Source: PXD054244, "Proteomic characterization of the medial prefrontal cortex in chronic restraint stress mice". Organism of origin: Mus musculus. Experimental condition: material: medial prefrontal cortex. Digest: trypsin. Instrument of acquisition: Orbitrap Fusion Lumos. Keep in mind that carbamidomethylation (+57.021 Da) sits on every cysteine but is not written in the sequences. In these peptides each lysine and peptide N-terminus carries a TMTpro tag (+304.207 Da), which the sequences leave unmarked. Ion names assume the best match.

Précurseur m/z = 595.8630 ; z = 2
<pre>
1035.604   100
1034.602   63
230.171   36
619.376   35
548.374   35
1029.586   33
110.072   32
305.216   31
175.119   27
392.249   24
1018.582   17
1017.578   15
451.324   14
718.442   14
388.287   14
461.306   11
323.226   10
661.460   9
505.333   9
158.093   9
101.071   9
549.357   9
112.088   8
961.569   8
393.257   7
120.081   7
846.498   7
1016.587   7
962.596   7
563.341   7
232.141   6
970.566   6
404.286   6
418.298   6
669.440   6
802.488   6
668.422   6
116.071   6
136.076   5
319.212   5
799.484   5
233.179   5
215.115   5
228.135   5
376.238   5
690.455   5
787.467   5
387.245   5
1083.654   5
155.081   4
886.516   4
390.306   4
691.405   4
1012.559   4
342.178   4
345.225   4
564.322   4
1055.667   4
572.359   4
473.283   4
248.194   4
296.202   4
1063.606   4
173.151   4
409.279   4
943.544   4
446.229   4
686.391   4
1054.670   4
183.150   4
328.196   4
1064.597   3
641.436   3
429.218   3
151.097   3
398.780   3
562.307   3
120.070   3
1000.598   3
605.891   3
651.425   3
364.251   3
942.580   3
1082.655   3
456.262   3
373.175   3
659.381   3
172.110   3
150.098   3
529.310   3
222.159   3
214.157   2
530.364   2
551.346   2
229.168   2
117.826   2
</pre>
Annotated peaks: 175.12 -> y1, 232.14 -> y2, 345.23 -> y3, 473.28 -> y4, 572.36 -> y5, 686.39 -> y6, 799.48 -> y7, 392.25 -> b1, 505.33 -> b2, 619.38 -> b3, 718.44 -> b4, 846.50 -> b5, 158.09 -> y1-NH3, 215.12 -> y2-NH3, 328.20 -> y3-NH3, 456.26 -> y4-NH3, 364.25 -> a1, 101.07 -> imm(Q), 112.09 -> imm(R-NH3), 305.22 -> tag ion
Top hit: SLNVQLGR, 0.99
Modified residues: only the fixed ones
Precursor error: +0.9 ppm
Intensity explained: 24%
Source protein: Mitogen-activated protein kinase kinase kinase 5 (Map3k5, O35099)
Precursor neutral mass: 1189.711 Da
Residues the ladder does not order: none